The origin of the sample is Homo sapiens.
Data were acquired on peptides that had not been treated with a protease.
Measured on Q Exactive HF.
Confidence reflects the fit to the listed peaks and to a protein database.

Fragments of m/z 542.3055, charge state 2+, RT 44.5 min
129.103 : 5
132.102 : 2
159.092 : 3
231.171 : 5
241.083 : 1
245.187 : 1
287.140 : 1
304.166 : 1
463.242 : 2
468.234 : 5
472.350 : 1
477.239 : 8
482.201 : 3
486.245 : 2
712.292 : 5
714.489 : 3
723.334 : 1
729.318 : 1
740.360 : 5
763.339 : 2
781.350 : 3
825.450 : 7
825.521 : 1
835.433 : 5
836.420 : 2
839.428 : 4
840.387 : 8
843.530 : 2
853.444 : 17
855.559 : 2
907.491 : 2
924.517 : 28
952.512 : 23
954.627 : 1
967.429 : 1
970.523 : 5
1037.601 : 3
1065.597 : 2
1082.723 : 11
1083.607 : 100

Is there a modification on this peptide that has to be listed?
Yes, modified as follows: cyclisation to pyroglutamate on the N-terminus.

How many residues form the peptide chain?
Peptide length = 9 residues.

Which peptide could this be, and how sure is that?
[Gln->pyro-Glu]-QEENKKIVL
Chance of being right: 99%
Next best: n/a

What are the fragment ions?
132.102 [y1] | 231.171 [y2] | 472.350 [y4] | 714.489 [y6] | 843.530 [y7] | 241.083 [b2] | 740.360 [b6] | 853.444 [b7] | 952.512 [b8] | 825.521 [y7-H2O] | 723.334 [b6-NH3] | 835.433 [b7-H2O] | 836.420 [b7-NH3] | 825.450 [a7] | 924.517 [a8] | 1083.607 [parent]

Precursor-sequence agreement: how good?
The computed m/z is 542.3059; the error is therefore -0.7 ppm.